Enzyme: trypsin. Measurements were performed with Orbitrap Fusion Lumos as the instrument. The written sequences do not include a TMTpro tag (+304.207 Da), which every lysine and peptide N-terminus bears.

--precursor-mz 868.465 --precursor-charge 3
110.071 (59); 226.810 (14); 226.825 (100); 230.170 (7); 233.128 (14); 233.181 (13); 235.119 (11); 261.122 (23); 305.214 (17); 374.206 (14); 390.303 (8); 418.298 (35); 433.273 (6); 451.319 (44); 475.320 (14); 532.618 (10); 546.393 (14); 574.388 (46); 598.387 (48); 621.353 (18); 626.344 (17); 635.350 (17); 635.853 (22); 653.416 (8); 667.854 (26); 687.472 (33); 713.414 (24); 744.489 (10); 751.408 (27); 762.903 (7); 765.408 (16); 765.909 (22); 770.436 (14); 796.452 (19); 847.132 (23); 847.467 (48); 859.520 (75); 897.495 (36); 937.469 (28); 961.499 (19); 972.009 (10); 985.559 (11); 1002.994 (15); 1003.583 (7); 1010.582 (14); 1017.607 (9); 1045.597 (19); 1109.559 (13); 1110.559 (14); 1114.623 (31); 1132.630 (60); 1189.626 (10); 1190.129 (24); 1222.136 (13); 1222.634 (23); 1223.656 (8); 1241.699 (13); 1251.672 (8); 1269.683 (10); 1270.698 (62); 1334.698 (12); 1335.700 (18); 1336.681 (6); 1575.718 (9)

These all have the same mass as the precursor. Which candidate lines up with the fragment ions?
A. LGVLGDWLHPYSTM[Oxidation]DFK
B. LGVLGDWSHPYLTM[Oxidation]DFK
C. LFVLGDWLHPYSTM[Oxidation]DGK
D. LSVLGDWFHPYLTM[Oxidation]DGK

It is B, LGVLGDWSHPYLTM[Oxidation]DFK. Number of matched b and y ions: 11 for A, 17 for B, 2 for C and 2 for D.

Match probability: 99%
What each peak is: 451.319 (y1) | 598.387 (y2) | 713.414 (y3) | 961.499 (y5) | 1334.698 (y8) | 667.854 (y8 2+) | 418.298 (b1) | 475.320 (b2) | 574.388 (b3) | 687.472 (b4) | 744.489 (b5) | 859.520 (b6) | 1045.597 (b7) | 1132.630 (b8) | 1269.683 (b9) | 635.350 (b9 2+) | 765.408 (b11 2+) | 796.452 (y4-CH4SO) | 897.495 (y5-CH4SO) | 1010.582 (y6-CH4SO) | 1270.698 (y8-CH4SO) | 635.853 (y8-CH4SO 2+) | 1114.623 (b8-H2O) | 1251.672 (b9-H2O) | 626.344 (b9-H2O 2+) | 390.303 (a1) | 546.393 (a3) | 1017.607 (a7) | 1241.699 (a9) | 847.132 (precursor-CH4SO 3+) | 233.128 (internal-PY-CO) | 235.119 (internal-HP) | 261.122 (internal-PY) | 374.206 (internal-PYL) | 110.071 (imm. H) | 305.214 (cleaved tag) | 765.909 (b11 2+ M+1) | 847.467 (precursor-CH4SO 3+ M+1) | 1335.700 (y8 M+1)